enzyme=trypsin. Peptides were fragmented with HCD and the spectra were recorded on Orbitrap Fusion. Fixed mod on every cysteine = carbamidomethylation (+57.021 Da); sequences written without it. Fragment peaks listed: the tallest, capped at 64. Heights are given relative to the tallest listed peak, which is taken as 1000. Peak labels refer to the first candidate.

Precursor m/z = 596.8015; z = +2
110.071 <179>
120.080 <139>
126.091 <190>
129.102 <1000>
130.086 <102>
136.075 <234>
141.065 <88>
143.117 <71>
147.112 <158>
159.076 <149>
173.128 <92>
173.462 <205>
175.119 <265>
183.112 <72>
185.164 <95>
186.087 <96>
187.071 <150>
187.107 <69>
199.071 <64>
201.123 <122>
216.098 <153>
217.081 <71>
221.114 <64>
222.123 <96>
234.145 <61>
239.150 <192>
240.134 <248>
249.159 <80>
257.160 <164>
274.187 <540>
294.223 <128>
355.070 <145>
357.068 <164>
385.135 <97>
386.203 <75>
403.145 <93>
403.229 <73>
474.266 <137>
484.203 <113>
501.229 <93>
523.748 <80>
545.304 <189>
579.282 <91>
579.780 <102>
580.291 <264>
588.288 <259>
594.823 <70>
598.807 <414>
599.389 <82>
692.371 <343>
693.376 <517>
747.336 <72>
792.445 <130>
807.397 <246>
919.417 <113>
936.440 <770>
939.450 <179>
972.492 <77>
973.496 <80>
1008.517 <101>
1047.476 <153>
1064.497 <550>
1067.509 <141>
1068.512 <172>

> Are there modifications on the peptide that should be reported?
None to report.

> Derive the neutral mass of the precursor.
1191.588 Da [(m/z − 1.00728) × 2].

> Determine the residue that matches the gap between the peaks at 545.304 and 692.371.
Peak-to-peak difference 147.067; matches phenylalanine (F), residue mass 147.068.

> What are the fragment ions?
120.080 imm(F) | 175.119 y1 | 239.150 b2-18 | 240.134 b2-17 | 257.160 b2 | 274.187 y2 | 386.203 b3 | 403.229 y3 | 474.266 y4 | 484.203 b4-17 | 501.229 b4 | 523.748 y9-18^2 | 545.304 y5 | 588.288 parent-17^2 | 692.371 y6 | 807.397 y7 | 919.417 b8 | 936.440 y8 | 1047.476 y9-17 | 1064.497 y9

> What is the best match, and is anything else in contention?
KQEDFAAEVR (firm, 99%)

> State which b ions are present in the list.
b2, b3, b4 and b8.